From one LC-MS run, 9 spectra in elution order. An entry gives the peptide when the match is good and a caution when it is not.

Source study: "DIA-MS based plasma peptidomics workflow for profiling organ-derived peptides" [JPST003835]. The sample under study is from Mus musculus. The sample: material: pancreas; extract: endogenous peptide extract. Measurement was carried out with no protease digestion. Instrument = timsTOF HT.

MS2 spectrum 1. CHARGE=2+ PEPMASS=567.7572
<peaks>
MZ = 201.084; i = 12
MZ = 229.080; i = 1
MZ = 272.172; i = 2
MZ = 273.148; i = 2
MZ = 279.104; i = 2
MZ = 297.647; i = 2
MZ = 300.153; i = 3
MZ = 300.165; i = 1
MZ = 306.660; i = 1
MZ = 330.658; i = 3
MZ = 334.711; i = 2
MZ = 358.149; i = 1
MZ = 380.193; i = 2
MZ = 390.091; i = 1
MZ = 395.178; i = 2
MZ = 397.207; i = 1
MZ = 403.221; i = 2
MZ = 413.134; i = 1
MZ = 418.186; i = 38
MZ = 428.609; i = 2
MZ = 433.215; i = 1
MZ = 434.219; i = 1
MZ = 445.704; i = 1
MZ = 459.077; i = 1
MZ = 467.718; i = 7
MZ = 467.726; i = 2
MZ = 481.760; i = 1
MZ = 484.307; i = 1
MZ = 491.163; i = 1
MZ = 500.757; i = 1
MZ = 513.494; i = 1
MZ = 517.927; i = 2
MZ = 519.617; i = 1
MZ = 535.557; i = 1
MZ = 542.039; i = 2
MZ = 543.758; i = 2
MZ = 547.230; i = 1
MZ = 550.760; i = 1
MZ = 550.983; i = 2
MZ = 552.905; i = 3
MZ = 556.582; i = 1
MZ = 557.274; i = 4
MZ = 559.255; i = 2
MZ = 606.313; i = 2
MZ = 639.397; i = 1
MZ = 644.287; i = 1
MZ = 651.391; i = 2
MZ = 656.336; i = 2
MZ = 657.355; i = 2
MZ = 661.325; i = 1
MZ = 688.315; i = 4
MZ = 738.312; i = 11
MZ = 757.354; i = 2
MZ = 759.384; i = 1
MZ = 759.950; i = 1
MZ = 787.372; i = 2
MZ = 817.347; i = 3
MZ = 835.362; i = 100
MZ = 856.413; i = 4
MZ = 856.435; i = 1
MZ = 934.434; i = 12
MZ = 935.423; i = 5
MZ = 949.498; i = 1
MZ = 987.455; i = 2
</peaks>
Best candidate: AEVPSRDTME, 95%
Measured neutral mass: 1133.500 Da
Fragment annotation:
835.36 → y7
418.19 → y7(2+)
201.08 → b2
934.43 → y8
738.31 → y6
467.72 → y8(2+)
856.41 → b8
817.35 → y7-18
300.15 → b3
279.10 → y2
559.26 → precursor-17(2+)
987.46 → b9
397.21 → b4

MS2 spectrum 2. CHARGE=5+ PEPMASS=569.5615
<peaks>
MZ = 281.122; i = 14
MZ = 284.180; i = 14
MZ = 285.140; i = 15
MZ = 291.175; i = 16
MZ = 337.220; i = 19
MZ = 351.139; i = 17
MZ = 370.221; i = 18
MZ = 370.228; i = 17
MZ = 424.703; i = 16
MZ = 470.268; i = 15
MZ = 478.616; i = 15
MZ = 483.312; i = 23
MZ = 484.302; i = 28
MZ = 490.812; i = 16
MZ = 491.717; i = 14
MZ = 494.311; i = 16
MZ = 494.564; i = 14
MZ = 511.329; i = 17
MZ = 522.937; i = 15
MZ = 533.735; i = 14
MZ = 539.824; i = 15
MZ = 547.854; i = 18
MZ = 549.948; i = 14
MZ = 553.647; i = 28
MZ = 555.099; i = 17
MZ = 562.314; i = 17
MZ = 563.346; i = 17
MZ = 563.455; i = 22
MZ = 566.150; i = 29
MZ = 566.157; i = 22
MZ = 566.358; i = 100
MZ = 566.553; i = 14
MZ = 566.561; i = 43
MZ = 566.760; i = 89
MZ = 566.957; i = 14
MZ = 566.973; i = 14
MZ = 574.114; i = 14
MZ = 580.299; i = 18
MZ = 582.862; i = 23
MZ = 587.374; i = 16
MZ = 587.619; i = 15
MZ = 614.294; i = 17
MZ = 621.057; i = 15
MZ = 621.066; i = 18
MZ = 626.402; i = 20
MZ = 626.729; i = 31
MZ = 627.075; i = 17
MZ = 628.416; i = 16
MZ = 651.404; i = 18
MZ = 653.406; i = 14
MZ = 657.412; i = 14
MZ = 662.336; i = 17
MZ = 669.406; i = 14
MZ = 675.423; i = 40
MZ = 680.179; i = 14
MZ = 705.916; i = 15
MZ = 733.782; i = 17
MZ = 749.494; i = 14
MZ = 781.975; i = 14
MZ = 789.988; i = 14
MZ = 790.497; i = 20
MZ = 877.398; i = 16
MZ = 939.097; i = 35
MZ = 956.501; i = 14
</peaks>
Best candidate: unassigned
Measured neutral mass: 2842.771 Da

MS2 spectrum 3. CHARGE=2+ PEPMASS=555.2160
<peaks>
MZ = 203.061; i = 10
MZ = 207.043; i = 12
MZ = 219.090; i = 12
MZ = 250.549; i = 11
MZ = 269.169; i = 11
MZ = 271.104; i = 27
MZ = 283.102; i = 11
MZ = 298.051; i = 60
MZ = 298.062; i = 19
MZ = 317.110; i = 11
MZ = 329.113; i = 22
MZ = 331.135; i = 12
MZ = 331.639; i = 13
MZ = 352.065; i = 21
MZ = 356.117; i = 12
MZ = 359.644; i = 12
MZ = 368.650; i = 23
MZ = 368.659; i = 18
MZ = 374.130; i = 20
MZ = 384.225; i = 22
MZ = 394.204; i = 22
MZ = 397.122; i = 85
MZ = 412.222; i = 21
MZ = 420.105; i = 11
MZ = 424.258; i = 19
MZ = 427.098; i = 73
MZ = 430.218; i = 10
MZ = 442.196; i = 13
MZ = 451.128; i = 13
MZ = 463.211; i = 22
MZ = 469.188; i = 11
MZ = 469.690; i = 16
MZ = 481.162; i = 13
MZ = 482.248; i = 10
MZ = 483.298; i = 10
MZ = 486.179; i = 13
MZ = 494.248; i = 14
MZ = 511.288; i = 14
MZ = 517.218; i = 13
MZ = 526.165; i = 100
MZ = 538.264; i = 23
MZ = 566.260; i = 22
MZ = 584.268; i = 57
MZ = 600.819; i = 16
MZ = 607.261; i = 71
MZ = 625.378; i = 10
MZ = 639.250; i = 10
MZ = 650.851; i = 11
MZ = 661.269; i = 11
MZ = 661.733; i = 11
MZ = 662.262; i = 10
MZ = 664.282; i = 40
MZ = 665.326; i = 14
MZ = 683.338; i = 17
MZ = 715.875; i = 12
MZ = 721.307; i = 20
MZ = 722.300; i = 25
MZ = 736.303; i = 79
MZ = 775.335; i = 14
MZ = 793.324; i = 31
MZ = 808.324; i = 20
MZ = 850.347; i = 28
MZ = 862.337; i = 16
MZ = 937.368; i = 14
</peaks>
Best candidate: GDSGGPLM[+15.9949]CQE, 95%
Measured neutral mass: 1108.417 Da
Fragment annotation:
526.17 → y4
736.30 → y6
584.27 → b7
793.32 → y7
850.35 → y8
566.26 → b7-18
374.13 → b5
356.12 → b5-18
317.11 → b4
639.25 → y5

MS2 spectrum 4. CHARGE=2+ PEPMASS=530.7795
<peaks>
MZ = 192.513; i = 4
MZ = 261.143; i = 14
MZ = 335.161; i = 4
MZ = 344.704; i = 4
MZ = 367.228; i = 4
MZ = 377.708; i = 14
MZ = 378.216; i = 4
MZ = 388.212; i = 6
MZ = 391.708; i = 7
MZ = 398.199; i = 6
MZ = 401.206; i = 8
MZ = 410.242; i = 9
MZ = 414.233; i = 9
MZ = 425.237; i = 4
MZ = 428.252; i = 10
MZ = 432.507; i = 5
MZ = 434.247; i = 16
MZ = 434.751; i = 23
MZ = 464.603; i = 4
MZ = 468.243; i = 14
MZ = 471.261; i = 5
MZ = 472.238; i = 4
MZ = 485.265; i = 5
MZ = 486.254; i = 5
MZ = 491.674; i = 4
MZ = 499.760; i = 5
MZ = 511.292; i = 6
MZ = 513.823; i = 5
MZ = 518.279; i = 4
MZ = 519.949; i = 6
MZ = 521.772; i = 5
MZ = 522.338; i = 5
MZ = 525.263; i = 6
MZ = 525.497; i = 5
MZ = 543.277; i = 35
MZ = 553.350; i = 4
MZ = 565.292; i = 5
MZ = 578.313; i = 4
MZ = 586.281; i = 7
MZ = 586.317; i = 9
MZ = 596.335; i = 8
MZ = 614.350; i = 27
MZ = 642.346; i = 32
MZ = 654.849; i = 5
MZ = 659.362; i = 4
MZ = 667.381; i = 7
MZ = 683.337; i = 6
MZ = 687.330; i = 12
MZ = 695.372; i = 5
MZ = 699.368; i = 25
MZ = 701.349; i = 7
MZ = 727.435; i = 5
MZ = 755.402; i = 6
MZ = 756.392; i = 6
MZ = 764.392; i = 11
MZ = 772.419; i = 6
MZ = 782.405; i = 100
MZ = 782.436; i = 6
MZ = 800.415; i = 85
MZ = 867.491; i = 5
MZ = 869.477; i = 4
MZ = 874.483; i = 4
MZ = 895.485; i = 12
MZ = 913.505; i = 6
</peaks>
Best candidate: DAKLDVGTIE, 98%
Measured neutral mass: 1059.544 Da
Fragment annotation:
782.41 → b8-18
800.42 → b8
543.28 → b5
642.35 → b6
614.35 → a6
699.37 → b7
261.14 → y2
895.49 → b9-18
428.25 → b4
410.24 → b4-18
401.21 → y4-18
391.71 → b8-18(2+)
525.26 → b5-18
913.51 → b9
772.42 → a8
521.77 → precursor-18(2+)
518.28 → y5
874.48 → y8

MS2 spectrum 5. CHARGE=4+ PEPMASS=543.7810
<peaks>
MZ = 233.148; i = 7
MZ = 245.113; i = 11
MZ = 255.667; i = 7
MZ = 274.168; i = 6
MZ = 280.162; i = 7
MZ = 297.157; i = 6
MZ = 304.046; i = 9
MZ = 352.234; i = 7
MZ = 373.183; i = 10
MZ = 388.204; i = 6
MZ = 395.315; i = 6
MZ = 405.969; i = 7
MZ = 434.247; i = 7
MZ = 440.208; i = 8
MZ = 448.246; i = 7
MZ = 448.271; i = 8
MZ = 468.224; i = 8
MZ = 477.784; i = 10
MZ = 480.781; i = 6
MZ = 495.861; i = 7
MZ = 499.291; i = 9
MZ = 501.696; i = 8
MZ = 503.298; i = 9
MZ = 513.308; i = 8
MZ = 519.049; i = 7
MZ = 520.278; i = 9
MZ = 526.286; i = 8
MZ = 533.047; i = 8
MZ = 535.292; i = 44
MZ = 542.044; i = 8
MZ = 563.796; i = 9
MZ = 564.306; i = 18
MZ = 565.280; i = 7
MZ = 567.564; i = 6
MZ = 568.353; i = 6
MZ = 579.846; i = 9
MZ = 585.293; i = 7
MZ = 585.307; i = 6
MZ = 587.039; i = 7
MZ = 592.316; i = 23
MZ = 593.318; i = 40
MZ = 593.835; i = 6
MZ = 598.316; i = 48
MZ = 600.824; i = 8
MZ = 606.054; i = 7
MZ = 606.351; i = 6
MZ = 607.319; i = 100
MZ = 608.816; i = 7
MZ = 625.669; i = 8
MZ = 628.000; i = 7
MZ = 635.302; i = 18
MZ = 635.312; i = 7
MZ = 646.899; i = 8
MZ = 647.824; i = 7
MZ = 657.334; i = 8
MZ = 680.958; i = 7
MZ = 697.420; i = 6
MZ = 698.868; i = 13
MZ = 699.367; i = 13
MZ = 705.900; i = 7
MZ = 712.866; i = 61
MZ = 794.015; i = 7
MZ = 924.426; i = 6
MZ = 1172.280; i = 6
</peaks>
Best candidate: TARRILNEDGSPNLDFKPE, 90%
Measured neutral mass: 2171.095 Da
Fragment annotation:
607.32 → b11(2+)
712.87 → b13(2+)
598.32 → b11-18(2+)
535.29 → b9(2+)
635.30 → y5
245.11 → y2
520.28 → y4
526.29 → b9-18(2+)

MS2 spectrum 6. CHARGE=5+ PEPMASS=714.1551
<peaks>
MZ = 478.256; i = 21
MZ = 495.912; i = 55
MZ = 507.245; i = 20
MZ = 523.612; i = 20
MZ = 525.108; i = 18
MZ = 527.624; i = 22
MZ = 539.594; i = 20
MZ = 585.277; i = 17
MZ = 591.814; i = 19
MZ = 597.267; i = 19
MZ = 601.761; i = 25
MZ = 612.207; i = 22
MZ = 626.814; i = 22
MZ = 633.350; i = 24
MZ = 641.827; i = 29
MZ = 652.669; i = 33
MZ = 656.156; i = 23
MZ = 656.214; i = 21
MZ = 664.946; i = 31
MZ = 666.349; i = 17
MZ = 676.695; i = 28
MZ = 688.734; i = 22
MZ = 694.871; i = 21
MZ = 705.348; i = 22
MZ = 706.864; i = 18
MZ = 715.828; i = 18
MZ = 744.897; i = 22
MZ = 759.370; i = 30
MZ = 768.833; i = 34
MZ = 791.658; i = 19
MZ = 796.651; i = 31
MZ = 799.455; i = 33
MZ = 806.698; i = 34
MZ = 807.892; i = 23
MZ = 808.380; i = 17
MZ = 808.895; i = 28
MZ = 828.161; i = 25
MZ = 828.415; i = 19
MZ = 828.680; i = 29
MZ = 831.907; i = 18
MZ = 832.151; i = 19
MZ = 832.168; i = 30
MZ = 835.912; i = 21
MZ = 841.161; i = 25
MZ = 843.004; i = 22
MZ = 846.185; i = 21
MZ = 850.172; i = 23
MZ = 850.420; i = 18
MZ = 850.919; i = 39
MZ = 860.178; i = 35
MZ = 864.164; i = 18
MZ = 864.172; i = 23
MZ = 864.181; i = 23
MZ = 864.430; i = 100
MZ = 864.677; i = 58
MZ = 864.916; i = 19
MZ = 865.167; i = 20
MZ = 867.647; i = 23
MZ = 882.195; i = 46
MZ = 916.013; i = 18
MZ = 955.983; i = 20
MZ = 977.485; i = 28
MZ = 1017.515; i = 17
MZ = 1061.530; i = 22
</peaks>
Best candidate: no confident match
Measured neutral mass: 3565.739 Da

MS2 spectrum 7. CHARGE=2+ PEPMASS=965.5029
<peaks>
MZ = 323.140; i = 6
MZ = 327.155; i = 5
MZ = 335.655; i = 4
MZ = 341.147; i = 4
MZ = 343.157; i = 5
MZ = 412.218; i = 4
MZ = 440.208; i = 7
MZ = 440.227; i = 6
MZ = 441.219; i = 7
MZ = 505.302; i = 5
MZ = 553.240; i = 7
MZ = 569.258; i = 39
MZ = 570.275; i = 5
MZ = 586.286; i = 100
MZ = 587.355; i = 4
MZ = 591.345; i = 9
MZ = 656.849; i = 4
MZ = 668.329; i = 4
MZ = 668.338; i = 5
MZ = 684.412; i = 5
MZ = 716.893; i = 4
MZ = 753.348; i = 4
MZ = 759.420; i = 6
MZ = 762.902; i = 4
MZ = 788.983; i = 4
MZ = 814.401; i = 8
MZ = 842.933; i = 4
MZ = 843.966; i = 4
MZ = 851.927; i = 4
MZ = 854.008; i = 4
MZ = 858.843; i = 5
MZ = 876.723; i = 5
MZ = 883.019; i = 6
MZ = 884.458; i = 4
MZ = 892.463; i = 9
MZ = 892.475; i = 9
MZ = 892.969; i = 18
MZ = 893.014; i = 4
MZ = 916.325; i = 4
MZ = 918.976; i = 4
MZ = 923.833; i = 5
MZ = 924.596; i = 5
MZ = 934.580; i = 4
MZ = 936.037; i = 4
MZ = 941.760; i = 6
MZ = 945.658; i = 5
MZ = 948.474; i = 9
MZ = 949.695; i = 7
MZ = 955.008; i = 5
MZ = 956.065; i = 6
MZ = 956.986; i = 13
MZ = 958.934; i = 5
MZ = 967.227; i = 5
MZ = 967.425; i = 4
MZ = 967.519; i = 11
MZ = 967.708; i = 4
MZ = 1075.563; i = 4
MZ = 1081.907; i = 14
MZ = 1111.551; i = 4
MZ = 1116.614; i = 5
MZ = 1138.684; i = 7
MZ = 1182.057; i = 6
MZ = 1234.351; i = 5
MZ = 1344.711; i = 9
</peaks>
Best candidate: no reliable match
Measured neutral mass: 1928.991 Da

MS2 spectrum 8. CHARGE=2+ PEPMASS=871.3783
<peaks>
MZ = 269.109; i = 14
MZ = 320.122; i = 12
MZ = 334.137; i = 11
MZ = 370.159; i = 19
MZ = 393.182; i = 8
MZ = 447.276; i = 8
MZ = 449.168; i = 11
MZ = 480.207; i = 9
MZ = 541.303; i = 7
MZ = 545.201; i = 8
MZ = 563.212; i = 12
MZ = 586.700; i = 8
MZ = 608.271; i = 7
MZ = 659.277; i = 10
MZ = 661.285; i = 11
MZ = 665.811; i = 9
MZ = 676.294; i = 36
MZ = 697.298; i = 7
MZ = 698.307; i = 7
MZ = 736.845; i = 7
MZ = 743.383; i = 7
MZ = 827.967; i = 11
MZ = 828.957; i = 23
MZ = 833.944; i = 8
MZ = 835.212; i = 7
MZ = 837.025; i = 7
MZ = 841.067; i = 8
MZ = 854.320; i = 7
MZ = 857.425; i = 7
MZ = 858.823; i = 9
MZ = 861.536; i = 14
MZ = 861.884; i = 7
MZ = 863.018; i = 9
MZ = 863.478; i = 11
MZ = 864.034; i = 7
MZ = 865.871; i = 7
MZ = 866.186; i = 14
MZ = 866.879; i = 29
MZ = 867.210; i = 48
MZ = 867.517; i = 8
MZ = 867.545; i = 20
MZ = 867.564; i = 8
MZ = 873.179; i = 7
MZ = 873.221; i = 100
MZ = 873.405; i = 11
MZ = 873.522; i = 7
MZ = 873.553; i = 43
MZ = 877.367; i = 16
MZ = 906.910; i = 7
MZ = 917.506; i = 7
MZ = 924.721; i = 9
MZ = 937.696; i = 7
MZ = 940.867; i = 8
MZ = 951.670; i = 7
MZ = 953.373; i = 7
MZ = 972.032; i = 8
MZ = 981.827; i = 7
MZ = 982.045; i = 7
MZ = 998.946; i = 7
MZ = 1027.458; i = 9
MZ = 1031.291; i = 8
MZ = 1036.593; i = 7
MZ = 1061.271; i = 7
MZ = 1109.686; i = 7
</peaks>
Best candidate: [+42.0106]-SGFDNLNSGFYQTSY, 90%
Measured neutral mass: 1740.742 Da
Fragment annotation:
676.29 → b6
370.16 → y3
877.37 → b8
269.11 → y2
563.21 → b5
661.29 → y5
449.17 → b4
334.14 → b3
659.28 → b6-17
480.21 → y4-18
545.20 → b5-18

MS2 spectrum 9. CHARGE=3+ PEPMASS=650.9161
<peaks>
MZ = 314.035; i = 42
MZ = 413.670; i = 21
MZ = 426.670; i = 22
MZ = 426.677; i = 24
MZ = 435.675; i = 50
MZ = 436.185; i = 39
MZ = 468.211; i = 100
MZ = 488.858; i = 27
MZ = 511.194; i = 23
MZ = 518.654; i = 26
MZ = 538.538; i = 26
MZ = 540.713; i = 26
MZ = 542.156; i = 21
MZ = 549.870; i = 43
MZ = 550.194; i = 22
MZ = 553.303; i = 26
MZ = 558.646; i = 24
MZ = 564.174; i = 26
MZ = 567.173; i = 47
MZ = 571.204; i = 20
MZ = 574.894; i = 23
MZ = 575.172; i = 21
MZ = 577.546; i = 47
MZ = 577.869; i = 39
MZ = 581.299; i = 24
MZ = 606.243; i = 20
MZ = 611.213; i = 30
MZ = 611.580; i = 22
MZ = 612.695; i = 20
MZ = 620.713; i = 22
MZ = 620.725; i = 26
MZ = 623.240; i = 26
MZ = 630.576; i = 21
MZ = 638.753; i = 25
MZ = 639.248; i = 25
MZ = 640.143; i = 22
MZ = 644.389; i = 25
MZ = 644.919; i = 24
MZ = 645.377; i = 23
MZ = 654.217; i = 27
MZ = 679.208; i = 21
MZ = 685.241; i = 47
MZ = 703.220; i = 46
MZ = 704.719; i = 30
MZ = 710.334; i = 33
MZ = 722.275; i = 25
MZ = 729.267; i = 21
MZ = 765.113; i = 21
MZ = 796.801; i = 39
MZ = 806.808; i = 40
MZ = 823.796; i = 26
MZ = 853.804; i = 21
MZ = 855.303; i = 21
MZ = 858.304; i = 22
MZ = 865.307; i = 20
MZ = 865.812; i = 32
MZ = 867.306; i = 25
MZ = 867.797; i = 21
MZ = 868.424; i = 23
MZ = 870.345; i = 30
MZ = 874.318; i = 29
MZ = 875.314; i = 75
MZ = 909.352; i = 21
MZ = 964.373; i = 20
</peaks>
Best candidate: none found
Measured neutral mass: 1949.726 Da